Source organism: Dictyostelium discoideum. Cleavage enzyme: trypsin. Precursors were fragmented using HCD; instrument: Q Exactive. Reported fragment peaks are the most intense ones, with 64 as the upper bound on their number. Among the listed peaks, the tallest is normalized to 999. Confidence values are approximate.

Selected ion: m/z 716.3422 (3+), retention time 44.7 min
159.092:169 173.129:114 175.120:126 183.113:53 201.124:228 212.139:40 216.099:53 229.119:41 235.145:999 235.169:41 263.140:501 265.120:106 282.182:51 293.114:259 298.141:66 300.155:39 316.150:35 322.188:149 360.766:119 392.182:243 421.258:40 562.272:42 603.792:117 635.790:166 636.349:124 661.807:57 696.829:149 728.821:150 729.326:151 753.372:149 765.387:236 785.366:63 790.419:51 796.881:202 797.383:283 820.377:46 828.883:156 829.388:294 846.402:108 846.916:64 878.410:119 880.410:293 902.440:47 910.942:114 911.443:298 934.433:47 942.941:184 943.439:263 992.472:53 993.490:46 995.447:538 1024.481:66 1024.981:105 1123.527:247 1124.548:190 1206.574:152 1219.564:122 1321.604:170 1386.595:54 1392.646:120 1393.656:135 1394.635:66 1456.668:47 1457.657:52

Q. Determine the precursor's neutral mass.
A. 2146.005 Da, found by subtracting 1.00728 from the m/z and multiplying the difference by 3.

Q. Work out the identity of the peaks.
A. y1 +R 175.120, y2 +F 322.188, y3 +V 421.258, y5 +SQ 636.349, y6 +E 765.387, y7 +D 880.410, y8 +D 995.447, y9 +K 1123.527, y9²⁺ 562.272, y10²⁺ +M[Oxidation] 635.790, y12²⁺ +AD 728.821, y13²⁺ +L 785.366, y14²⁺ +S 828.883, y15²⁺ +V 878.410, y16²⁺ +E 942.941, b2 +VY 263.140, b3 +E 392.182, b9 1024.481, y10-CH4SO 1206.574, y10-CH4SO²⁺ 603.792, y11-CH4SO 1321.604, y12-CH4SO 1392.646, y12-CH4SO²⁺ 696.829, y14-CH4SO²⁺ 796.881, y14-NH3²⁺ 820.377, y16-CH4SO²⁺ 910.942, y16-NH3²⁺ 934.433, a2 235.145, SL-CO internal 173.129, SL-H2O internal 183.113, SL internal 201.124, SQ internal 216.099, EV internal 229.119, YE-CO internal 265.120, YE internal 293.114, EVS-H2O internal 298.141, LAD internal 300.155, EVS internal 316.150, y12²⁺ isotope 729.326, y14-CH4SO²⁺ isotope 797.383, y14²⁺ isotope 829.388, y16²⁺ isotope 943.439, y12-CH4SO isotope 1393.656

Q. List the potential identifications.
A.
  VYEVSLADM[Oxidation]KDDESQVFR, almost certain

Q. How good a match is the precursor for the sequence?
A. The error is +7.4 ppm relative to the theoretical m/z of 716.3369.

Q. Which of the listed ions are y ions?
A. y1, y2, y3, y5, y6, y7, y8, y9, y10, y12, y13, y14, y15 and y16.